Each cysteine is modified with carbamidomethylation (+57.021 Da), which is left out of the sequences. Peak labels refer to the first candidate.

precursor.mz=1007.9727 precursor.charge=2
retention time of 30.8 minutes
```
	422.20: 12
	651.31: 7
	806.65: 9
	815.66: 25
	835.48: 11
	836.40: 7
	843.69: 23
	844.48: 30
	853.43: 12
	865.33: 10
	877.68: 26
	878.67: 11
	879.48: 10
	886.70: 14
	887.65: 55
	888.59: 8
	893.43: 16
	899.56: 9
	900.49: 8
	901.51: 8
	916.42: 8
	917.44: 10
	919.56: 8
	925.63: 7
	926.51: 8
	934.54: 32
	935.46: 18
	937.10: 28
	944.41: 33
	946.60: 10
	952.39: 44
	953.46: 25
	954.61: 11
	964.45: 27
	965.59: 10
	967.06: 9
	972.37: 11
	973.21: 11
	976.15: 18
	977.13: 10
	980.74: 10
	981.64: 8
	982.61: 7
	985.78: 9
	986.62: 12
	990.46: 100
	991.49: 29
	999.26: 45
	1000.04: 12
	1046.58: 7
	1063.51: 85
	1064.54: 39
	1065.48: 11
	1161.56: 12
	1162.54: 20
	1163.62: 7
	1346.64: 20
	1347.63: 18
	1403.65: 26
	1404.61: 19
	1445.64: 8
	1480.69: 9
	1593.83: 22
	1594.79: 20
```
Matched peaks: 422.20 (y3 +CNE); 1063.51 (y8); 1346.64 (y11 +PGE); 1403.65 (y12 +G); 815.66 (y14++ +PE); 887.65 (y16++ +SG); 937.10 (y17++ +V); 972.37 (y18++ +A); 952.39 (b11); 1480.69 (b15); 1593.83 (b16 +I); 934.54 (b18++ +CN); 1046.58 (y8-NH3); 651.31 (b8-H2O); 925.63 (b18-H2O++); 999.26 (prec-H2O++); 953.46 (b11 isotope); 1064.54 (y8 isotope); 1347.63 (y11 isotope); 1404.61 (y12 isotope); 1594.79 (b16 isotope)
Plausible peptides:
- AAVSGPEGPGEPRQFICNE: 0.99
Modifications: only the fixed ones
Calculated mass: 2013.9214 Da
Precursor mass error: +4.7 ppm
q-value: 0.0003
Observed mass: 2013.931 Da

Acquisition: The sample: run type: standard; material: synthetic tryptic peptide pool. For these measurements the instrument was Orbitrap Fusion ETD and fragmentation was done by CID. Fragment tolerance: 0.5 m/z. These are synthetic peptides, not a digest.